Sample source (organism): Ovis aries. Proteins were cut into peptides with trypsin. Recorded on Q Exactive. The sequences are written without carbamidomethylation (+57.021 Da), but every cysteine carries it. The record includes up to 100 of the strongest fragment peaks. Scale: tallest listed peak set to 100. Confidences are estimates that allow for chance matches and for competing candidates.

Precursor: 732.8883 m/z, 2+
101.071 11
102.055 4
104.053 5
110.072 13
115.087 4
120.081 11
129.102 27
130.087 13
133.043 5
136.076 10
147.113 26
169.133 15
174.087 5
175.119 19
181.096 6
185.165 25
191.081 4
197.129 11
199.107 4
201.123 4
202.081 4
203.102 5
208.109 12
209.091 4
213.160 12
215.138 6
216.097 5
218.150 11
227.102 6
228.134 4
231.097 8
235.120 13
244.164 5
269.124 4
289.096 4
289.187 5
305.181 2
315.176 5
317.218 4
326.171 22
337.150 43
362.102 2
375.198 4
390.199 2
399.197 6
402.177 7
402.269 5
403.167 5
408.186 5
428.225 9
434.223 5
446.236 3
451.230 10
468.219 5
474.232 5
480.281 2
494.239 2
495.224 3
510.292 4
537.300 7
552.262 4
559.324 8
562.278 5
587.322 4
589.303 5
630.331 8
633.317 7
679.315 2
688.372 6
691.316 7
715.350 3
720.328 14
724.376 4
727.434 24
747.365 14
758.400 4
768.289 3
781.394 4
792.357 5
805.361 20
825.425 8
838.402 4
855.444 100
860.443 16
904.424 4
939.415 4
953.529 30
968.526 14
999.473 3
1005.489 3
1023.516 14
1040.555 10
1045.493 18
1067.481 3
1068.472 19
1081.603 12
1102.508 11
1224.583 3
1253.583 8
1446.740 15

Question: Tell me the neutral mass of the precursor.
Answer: The m/z less the proton mass (1.00728), all multiplied by 2, is 1463.762 Da.

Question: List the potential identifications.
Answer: QPQASPEPLDLAAK, probability 99%

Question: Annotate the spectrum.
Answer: 337.15 b3-NH3 | 953.53 y9 | 129.10 y1-H2O | 147.11 y1 | 727.43 y7 | 326.17 int(PLD) | 1045.49 b10-H2O | 720.33 b7-H2O | 130.09 y1-NH3 | 208.11 b2-H2O | 218.15 y2 | 101.07 a1 | 1040.56 y10 | 402.27 y4 | 289.19 y3 | 408.19 b4-NH3 | 201.12 y2-NH3 | 510.29 int(PLDLA) | 209.09 b2-NH3 | 724.38 parent-NH3++ | 102.06 E immonium | 552.26 int(PEPLD) | 495.22 b5-NH3 | 494.24 b5-H2O

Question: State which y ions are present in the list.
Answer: y1, y2, y3, y4, y7, y9 and y10.